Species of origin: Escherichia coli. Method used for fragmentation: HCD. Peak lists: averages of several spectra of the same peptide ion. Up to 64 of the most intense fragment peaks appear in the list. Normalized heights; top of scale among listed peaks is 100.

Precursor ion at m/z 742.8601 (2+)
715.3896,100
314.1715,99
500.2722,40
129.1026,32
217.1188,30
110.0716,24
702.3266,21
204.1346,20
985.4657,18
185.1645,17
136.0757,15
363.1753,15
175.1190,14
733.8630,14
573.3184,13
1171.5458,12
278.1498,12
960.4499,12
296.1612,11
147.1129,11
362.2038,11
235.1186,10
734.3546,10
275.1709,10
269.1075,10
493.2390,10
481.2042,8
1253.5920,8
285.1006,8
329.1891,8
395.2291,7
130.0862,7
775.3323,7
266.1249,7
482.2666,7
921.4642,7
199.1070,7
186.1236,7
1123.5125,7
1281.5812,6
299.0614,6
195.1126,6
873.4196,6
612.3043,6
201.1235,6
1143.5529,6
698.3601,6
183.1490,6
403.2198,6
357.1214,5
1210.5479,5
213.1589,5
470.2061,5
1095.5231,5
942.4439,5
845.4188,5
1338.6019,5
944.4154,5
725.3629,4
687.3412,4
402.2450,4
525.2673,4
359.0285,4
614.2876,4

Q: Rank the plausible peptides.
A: LRDNTSWSYSAGK (very high, 99%)

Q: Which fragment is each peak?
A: y1-H2O 129.1026; y2 204.1346; imm. Y 136.0757; prec-H2O++ 733.8630; b8 960.4499; y1 147.1129; y4 362.2038; prec-NH3++ 734.3546; y3 275.1709; a11 1253.5920; y1-NH3 130.0862; y2-H2O 186.1236; b9 1123.5125; b11 1281.5812; b7 873.4196; y6 612.3043; b10 1210.5479; a9 1095.5231; b8-H2O 942.4439; a7 845.4188; b12 1338.6019; b6 687.3412; y5 525.2673

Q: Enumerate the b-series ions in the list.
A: b6, b7, b8, b9, b10, b11 and b12.

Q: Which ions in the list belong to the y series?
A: y1, y2, y3, y4, y5 and y6.